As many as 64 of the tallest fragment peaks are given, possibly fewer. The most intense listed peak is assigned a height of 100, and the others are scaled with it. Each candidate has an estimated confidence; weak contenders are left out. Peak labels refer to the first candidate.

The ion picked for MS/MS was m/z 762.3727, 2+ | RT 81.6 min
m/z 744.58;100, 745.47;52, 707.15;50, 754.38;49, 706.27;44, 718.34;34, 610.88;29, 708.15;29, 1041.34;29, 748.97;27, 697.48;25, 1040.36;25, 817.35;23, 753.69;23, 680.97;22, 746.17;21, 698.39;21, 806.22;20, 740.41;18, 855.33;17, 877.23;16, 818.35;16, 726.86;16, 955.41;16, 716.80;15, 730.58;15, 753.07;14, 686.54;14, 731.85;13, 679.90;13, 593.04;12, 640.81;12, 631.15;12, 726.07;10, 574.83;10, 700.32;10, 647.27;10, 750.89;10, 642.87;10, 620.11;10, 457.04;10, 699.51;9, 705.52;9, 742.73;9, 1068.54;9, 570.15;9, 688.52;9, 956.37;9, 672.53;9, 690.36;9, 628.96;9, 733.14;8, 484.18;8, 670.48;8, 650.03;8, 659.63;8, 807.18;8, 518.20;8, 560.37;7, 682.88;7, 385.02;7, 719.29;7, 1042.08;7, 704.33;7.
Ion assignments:
m/z 620.11: y5
m/z 707.15: y6
m/z 806.22: y7
m/z 877.23: y8
m/z 1040.36: y9
m/z 570.15: y10²⁺
m/z 706.27: y13²⁺
m/z 385.02: b4
m/z 484.18: b5
m/z 647.27: b6
m/z 718.34: b7
m/z 817.35: b8
m/z 700.32: b7-H2O
m/z 708.15: y6 isotope
m/z 719.29: b7 isotope
m/z 807.18: y7 isotope
Interpretation: LGVDVYAVSTDTHF
Confidence: 99%
Other possibilities: n/a
Elemental formula: C69H102N16O23 | Error: +0.3 ppm | Explained intensity: 28% | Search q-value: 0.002 | From protein: Alkyl hydroperoxide reductase C (ahpC, P0AE10) | Precursor neutral mass: 1522.731 Da | Order taken from the database: G2-D4, T10-F14

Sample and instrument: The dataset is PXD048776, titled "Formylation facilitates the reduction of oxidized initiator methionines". Species: Escherichia coli. Enzymatic digestion was performed using trypsin. Fragment ions were generated by CID. MS2 resolution: low (0.5 m/z tolerance).